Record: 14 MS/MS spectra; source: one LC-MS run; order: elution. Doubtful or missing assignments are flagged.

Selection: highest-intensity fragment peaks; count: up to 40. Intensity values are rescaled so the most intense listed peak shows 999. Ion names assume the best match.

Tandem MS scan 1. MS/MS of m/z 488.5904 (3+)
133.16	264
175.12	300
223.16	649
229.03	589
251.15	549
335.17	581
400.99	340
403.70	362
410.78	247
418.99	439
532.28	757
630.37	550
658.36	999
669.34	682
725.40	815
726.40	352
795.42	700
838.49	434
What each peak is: 175.12 y1 +R | 532.28 y4 +QTQ | 669.34 y5 +H | 335.17 y5(2+) | 403.70 y6(2+) +H | 658.36 b6 | 795.42 b7 +H | 630.37 a6 | 223.16 LH-28 internal | 251.15 LH internal
Sequences that fit:
* RYAGPLHHQTQR	90%
Cleavages seen: 4 of 11
Species: Homo sapiens

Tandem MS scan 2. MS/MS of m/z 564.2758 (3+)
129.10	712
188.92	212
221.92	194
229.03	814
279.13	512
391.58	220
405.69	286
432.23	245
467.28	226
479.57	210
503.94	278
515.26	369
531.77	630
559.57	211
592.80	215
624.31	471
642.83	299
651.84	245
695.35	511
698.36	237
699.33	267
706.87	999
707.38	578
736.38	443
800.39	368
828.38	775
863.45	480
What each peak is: 624.31 y5 | 695.35 y6 +A | 863.45 y8 +PA | 432.23 y8(2+) | 515.26 b5 | 699.33 b7 +PS | 828.38 b8 +E | 405.69 b8-18(2+) | 800.39 a8
Sequences that fit:
* RTADAPSEPAASPHQR	90%
Cleavages seen: 5 of 15
Species: Homo sapiens

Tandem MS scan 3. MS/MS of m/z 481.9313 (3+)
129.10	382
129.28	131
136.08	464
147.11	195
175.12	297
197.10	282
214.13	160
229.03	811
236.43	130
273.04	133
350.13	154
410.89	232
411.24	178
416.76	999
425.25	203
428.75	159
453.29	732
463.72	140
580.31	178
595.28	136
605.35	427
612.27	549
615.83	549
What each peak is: 175.12 y1 +R | 416.76 y7(2+) | 615.83 y11(2+) | 410.89 y11(3+) | 214.13 b2 +GR | 612.27 b6 | 605.35 y5-17 | 197.10 b2-17
Sequences that fit:
* GRPGDEPLPRPPR	90%
Cleavages seen: 3 of 12
Species: Homo sapiens

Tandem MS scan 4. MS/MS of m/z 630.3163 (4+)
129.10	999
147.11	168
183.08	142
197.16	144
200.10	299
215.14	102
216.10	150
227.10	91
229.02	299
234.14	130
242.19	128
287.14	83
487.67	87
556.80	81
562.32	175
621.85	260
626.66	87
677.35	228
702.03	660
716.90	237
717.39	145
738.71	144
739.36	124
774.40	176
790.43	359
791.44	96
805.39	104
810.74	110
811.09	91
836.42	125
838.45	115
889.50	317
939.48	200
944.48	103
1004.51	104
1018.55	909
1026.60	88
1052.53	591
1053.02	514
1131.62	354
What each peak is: 716.90 y12(2+) | 774.40 y13(2+) +D | 838.45 y14(2+) +K | 939.48 y16(2+) +SD | 626.66 y16(3+) | 1052.53 y18(2+) +PE | 702.03 y18(3+) | 200.10 b2 +AQ | 287.14 b3 +S | 183.08 b2-17
Sequences that fit:
* AQSQPESDKDHERPLPALSWAR	90%
Cleavages seen: 7 of 21
Species: Homo sapiens
Further peaks fit a co-eluting peptide: KIEVLDSLQSK, charge 2, m/z 630.36; its peaks: 147.11 y1 | 234.14 y2 | 242.19 b2 | 562.32 y5 | 677.35 y6 | 790.43 y7 | 889.50 y8

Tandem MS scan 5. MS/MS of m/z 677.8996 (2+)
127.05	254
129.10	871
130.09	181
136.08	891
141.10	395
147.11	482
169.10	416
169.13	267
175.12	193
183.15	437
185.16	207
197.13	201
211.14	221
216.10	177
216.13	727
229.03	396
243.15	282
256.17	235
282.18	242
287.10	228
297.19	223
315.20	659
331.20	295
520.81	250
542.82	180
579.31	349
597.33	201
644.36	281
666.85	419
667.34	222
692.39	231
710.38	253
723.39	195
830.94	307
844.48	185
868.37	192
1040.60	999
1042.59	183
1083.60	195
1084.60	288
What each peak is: 147.11 y1 +K | 331.20 y3 +PS | 844.48 y8 | 1040.60 y10 +PV | 520.81 y10(2+) | 216.13 b2 +SK | 315.20 b3 +V | 129.10 y1-18 | 130.09 y1-17 | 297.19 b3-18 | 597.33 PVEGLT internal
Sequences that fit:
* SKVPVEGLTIPSK	90%
Cleavages seen: 5 of 12
Species: Homo sapiens

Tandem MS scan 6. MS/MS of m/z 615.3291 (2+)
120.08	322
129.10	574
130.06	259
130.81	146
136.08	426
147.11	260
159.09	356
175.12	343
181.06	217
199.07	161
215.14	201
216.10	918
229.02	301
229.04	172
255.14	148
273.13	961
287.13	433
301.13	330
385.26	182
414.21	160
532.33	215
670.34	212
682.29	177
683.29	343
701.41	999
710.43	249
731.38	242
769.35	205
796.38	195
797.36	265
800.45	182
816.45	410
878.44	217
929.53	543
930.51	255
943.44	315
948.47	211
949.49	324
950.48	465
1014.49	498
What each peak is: 147.11 y1 +K | 701.41 y6 | 816.45 y7 +D | 929.53 y8 +L | 301.13 b2 +NW | 414.21 b3 +L | 129.10 y1-18 | 273.13 a2 | 159.09 immonium W
Sequences that fit:
* NWLDPSKEIK	90%
Cleavages seen: 4 of 9
Species: Homo sapiens

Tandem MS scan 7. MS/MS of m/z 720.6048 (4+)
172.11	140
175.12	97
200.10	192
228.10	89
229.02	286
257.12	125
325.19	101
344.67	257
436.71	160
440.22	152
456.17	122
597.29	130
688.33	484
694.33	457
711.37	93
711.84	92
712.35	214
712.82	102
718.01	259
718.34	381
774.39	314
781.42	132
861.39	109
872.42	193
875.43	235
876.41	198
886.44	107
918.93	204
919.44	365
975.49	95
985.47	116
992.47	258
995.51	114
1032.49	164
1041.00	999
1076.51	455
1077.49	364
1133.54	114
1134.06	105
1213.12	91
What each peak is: 175.12 y1 +R | 688.33 y6 | 344.67 y6(2+) | 872.42 y8 +PS | 436.71 y8(2+) | 774.39 y14(2+) | 875.43 y16(2+) +SD | 918.93 y17(2+) +S | 992.47 y18(2+) +F | 1041.00 y19(2+) +P | 694.33 y19(3+) | 1076.51 y20(2+) +A | 718.01 y20(3+) | 200.10 b2 +QA | 257.12 b3 +G | 1032.49 y19-17(2+) | 440.22 b5-17 | 597.29 b7-18 | 711.37 b8-17 | 781.42 b9-18 | 995.51 b20-18(2+) | 172.11 a2 | 718.34 y20(3+) isotope | 919.44 y17(2+) isotope
Sequences that fit:
* QAGLSSAIAPFSSDSPRPTHPSPQSSNR	90%
Cleavages seen: 11 of 27
Species: Homo sapiens

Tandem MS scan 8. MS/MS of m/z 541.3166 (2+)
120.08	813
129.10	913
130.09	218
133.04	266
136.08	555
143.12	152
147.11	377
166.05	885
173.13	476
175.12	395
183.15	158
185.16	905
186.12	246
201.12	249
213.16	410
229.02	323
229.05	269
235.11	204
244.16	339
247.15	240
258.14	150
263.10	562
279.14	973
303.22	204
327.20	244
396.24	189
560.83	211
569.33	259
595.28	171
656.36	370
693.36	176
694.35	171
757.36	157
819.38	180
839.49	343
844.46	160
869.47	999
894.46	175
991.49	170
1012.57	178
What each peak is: 147.11 y1 +K | 244.16 y2 +P | 569.33 y5 +PDL | 656.36 y6 +S | 869.47 y8 +NV | 213.16 b2 +LV | 327.20 b3 +N | 129.10 y1-18 | 130.09 y1-17 | 185.16 a2
Sequences that fit:
* LVNVSPDLPK	99%
Cleavages seen: 6 of 9
Species: Homo sapiens

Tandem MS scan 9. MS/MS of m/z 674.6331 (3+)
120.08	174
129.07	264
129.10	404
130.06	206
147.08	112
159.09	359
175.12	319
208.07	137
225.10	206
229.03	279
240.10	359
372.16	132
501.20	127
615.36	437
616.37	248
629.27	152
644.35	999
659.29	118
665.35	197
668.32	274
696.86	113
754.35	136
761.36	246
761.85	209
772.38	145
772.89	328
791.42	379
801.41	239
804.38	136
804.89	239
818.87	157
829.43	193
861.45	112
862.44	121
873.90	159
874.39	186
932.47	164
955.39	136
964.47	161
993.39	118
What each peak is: 175.12 y1 +R | 644.35 y5 | 791.42 y6 +F | 668.32 y11(2+) | 761.36 y13(2+) +GE | 818.87 y14(2+) +D | 873.90 y15-18(2+) | 874.39 y15-17(2+) | 240.10 b2-18 | 120.08 immonium F
Sequences that fit:
* EQQDGEADDDKFPVC[+57.0215]IR	90%
Cleavages seen: 6 of 16
Species: Homo sapiens

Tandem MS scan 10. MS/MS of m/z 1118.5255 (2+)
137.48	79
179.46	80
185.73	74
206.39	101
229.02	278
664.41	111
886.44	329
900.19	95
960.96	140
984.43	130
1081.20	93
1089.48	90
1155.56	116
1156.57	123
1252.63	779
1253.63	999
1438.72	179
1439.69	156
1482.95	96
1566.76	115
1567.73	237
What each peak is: 886.44 y10 | 1155.56 y13 +PAT | 1252.63 y14 +P | 1566.76 y18 | 984.43 b11 | 1156.57 y13 isotope | 1253.63 y14 isotope
Sequences that fit:
* LGEPDSAGAGEPPATPAGLGSGGDR	60%

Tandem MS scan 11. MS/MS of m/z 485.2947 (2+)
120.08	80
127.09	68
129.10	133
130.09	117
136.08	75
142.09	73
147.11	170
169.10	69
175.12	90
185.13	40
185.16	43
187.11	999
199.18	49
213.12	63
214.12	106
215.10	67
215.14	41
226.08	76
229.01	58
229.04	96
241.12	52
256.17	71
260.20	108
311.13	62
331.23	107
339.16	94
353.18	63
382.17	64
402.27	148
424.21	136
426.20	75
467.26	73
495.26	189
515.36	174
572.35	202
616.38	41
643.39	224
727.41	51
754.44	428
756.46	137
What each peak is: 175.12 y1 +R | 572.35 y6 | 643.39 y7 +A | 756.46 y8 +L | 214.12 b3 +GGV
Sequences that fit:
* GGVLAGVIGAR	90%
Cleavages seen: 4 of 10
Species: Homo sapiens

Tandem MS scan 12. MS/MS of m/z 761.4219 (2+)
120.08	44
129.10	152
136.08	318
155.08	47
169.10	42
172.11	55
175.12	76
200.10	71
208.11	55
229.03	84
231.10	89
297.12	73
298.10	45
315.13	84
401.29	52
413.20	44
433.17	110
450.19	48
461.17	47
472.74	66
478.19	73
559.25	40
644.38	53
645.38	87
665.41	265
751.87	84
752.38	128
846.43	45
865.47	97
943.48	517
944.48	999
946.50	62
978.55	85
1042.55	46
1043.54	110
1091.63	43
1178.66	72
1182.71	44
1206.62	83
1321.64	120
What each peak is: 175.12 y1 +R | 752.38 y6 | 865.47 y7 +L | 978.55 y8 +L | 1091.63 y9 +L | 1178.66 y10 +S | 231.10 b2 +TE | 413.20 b4-18
Sequences that fit:
* TELSLLLQNTHPR	90%
Cleavages seen: 7 of 12
Species: Homo sapiens
Further peaks fit a co-eluting peptide: QADYVPSDQDLLR, charge 2, m/z 760.37; its peaks: 200.10 b2 | 315.13 b3 | 401.29 y3 | 478.19 b4 | 644.38 y5 | 846.43 y7 | 943.48 y8 | 1042.55 y9

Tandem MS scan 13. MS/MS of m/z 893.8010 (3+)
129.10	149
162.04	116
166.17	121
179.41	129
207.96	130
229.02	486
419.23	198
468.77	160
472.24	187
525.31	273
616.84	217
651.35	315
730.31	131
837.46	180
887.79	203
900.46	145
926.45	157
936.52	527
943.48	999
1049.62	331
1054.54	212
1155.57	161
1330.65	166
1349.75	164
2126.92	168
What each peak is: 943.48 y8 | 472.24 y8(2+) | 1330.65 y11 +C[+57.0215]VQ | 837.46 b7 | 419.23 b7(2+) | 936.52 b8 +V | 468.77 b8(2+) | 1049.62 b9 +I | 525.31 b9(2+) | 1349.75 b12 +NSV | 129.10 y1-18 | 926.45 y8-17 | 616.84 b11-18(2+) | 887.79 precursor-18(3+)
Sequences that fit:
* RPLLDNQVINSVC[+57.0215]VQPELQNNTK	60%

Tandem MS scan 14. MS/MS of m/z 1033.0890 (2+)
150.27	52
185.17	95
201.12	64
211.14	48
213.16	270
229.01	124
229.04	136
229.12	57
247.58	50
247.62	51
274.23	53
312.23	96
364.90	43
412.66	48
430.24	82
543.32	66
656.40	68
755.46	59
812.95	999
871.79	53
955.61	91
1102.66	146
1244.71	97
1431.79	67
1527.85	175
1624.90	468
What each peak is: 430.24 y4 | 543.32 y5 +L | 656.40 y6 +L | 755.46 y7 +V | 955.61 y9 +TV | 1102.66 y10 +F | 1527.85 y15 | 1624.90 y16 +P | 812.95 y16(2+) | 213.16 b2 +IV | 312.23 b3 +V | 185.17 a2 | 201.12 TV internal | 229.12 VE internal
Sequences that fit:
* IVVEPPDAAAFTVVLLAPSR	99%
Cleavages seen: 10 of 19
Species: Homo sapiens

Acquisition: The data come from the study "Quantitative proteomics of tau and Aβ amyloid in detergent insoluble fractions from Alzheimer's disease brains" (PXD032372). Sample: Homo sapiens. Conditions of this sample: material: frontal cortex; clinical group: Alzheimer's disease. Digest: trypsin. The instrument in this experiment was Orbitrap Eclipse; ions were fragmented by HCD.